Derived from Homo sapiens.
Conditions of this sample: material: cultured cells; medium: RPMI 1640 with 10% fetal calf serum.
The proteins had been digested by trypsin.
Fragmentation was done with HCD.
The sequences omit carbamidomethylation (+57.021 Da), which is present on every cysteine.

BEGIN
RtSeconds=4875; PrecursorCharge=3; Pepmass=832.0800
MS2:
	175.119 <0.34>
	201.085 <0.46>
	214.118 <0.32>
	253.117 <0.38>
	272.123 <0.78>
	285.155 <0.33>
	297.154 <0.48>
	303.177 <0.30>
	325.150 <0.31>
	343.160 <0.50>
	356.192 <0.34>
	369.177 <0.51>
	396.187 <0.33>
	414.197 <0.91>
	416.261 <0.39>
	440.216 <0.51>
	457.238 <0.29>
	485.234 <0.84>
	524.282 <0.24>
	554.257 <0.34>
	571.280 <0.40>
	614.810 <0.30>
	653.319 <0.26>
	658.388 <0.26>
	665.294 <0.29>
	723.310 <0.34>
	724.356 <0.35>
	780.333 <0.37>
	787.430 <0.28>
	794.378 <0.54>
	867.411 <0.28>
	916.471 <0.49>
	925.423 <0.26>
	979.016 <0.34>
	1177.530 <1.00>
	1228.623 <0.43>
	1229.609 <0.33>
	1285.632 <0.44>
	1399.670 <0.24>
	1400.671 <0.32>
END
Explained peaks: 175.119 [y(1)+] | 297.154 [PAQ internal] | 303.177 [y(2)+] | 343.160 [VQN(deam) internal] | 356.192 [QVQ internal] | 416.261 [y(3)+] | 524.282 [PAQVQ internal] | 554.257 [b(5)-NH3+] | 571.280 [b(5)+] | 614.810 [y(10)++] | 658.388 [y(5)+] | 787.430 [y(6)+] | 916.471 [y(7)+] | 1228.623 [y(10)+] | 1285.632 [y(11)+] | 1400.671 [y(12)+]
Best match: QNSQLPAQVQN(deam)GPSQEELEIQR, 0.50 / QNSQLPAQVQNGPSQEELEIQR at M+1, 0.30 / QNSQLPAQ(deam)VQNGPSQEELEIQR, 0.05
Protein: Protein enabled homolog (ENAH, Q8N8S7)
Position in protein: 123-144
Precursor neutral mass: 2493.218 Da